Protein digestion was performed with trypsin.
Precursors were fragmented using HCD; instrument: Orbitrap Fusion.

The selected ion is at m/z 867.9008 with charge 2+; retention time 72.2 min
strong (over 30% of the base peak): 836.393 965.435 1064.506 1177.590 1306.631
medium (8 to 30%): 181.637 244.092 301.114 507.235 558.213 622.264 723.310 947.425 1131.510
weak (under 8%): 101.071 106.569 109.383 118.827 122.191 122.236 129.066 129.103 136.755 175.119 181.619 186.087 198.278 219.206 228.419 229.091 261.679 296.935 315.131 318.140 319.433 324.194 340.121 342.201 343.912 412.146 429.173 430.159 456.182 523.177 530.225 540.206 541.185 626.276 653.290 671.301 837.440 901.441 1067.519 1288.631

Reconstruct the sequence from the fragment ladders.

Charge 2+ and m/z 867.9008 put the neutral mass of the precursor at 1733.787 Da.

y ions: C-terminus first, starting mass water plus a proton (19.018):
y1 175.119: +156.101 = R
y ion 507.235: +332.116 = an open gap
y ion 622.264: +115.029 = D
y ion 723.310: +101.046 = T
y ion 836.393: +113.083 = L/I
y ion 965.435: +129.042 = E
y ion 1064.506: +99.071 = V
y ion 1177.590: +113.084 = L/I
y ion 1306.631: +129.041 = E
From: last y ion; to: whole peptide (MH+); difference: 428.16 = an open gap

b series | from N-terminus | start H+ (1.007):
b ion 129.066: +128.059 = possibly Q, or A + G
b ion 244.092: +115.026 = D
b ion 301.114: +57.022 = G
b ion 429.173: +128.059 = Q
b ion 558.213: +129.040 = E
b ion 671.301: +113.088 = L/I

So far the sequence reads {128.059}DGQELVELTD{332.116}R, with masses in place of the unread parts. Mass does not tell L from I, so L stands for either.

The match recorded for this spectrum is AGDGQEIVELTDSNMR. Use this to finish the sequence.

AG weighs 128.059, for the gap of 128.059.
SNM weighs 332.115, for the gap of 332.116.
The whole peptide comes to 1733.789 Da, against 1733.787 measured.

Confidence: 99%
Peak labels: 175.119: y1; 507.235: y4; 622.264: y5; 723.310: y6; 836.393: y7; 965.435: y8; 1064.506: y9; 1177.590: y10; 1306.631: y11; 129.066: b2; 244.092: b3; 301.114: b4; 429.173: b5; 558.213: b6; 671.301: b7; 947.425: y8-H2O; 1288.631: y11-H2O; 412.146: b5-NH3; 540.206: b6-H2O; 541.185: b6-NH3; 653.290: b7-H2O; 101.071: a2; 530.225: a6; 186.087: int GQ; 315.131: int GQE; 324.194: int EIV-H2O; 342.201: int EIV; 430.159: int DGQE